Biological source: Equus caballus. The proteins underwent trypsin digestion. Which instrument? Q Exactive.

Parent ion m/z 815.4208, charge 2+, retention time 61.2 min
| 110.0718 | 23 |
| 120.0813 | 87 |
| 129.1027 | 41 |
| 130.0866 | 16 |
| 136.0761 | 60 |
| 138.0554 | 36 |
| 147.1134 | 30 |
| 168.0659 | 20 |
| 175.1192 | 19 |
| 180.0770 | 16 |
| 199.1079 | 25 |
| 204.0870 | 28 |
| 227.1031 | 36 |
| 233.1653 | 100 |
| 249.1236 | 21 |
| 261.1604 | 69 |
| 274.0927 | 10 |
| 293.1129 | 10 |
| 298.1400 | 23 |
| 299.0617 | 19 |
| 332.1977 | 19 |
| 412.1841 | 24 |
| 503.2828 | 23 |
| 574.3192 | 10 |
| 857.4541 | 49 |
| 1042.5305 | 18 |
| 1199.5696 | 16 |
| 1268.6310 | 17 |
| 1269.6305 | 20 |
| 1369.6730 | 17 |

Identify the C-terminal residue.
Lysine, symbol K.

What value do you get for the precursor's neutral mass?
1628.827 Da [(m/z − 1.00728) × 2].

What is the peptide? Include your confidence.
IFTPEANPWANLEK (near certain)

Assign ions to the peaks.
120.0813 is Imm-F | 129.1027 is y1-H2O | 130.0866 is y1-NH3 | 147.1134 is y1 | 199.1079 is internal-TP | 227.1031 is internal-PE | 233.1653 is a2 | 249.1236 is internal-FT | 261.1604 is b2 | 298.1400 is internal-PEA | 412.1841 is internal-PEAN | 503.2828 is y4 | 574.3192 is y5 | 857.4541 is y7 | 1042.5305 is y9 | 1268.6310 is y11 | 1269.6305 is y11 isotope | 1369.6730 is y12